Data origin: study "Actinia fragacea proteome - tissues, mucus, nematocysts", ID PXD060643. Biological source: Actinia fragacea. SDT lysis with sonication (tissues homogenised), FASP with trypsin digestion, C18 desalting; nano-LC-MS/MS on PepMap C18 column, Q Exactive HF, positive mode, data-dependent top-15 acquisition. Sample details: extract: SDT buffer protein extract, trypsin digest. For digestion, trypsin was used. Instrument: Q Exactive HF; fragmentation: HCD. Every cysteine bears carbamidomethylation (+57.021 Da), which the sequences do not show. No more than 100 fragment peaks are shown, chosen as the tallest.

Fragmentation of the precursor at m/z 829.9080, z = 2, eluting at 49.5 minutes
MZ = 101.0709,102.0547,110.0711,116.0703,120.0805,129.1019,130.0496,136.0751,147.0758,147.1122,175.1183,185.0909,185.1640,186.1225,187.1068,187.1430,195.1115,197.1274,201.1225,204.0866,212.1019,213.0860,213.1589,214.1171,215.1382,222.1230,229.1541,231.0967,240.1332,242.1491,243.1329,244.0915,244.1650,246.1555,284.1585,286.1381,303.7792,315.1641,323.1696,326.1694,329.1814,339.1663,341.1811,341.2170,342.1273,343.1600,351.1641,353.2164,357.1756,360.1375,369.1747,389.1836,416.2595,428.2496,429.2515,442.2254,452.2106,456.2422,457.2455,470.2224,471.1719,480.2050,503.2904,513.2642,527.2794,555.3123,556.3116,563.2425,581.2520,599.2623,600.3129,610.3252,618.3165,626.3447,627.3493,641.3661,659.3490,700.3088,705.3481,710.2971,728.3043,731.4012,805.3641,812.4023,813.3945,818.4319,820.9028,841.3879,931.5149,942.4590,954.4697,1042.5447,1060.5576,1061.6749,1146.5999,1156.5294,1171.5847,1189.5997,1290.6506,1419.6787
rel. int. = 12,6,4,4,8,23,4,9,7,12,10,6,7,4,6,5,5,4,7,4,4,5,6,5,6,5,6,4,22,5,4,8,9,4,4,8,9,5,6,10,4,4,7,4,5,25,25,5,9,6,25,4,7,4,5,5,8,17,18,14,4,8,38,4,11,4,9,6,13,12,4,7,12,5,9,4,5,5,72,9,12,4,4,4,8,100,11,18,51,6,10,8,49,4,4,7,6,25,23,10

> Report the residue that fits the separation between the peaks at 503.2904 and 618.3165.
Taking the difference yields 115.0261, in agreement with aspartate (D), residue mass 115.0269.

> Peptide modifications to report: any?
Yes, it is modified: cyclisation to pyroglutamate on the N-terminus.

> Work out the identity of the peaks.
  175.1183 y1
  246.1555 y2
  416.2595 y4
  503.2904 y5
  618.3165 y6
  705.3481 y7
  818.4319 y8
  931.5149 y9
  1060.5576 y10
  1189.5997 y11
  1290.6506 y12
  1419.6787 y13
  240.1332 b2
  369.1747 b3
  470.2224 b4
  599.2623 b5
  728.3043 b6
  841.3879 b7
  954.4697 b8
  1156.5294 b10
  1042.5447 y10-H2O
  1171.5847 y11-H2O
  222.1230 b2-H2O
  351.1641 b3-H2O
  452.2106 b4-H2O
  581.2520 b5-H2O
  710.2971 b6-H2O
  341.1811 a3
  442.2254 a4
  700.3088 a6
  813.3945 a7
  820.9028 parent-H2O++
  201.1225 int(LS)
  213.0860 int(ET-H2O)
  215.1382 int(EI-CO)
  231.0967 int(ET)
  242.1491 int(GLA)
  243.1329 int(EI)
  329.1814 int(SGLA)
  342.1273 int(ETE-H2O)
  360.1375 int(ETE)
  101.0709 imm Q
  102.0547 imm E

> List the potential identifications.
[-17.0265]-QKETEEILSDSGLAR
How sure: 0.90
Close rivals: none found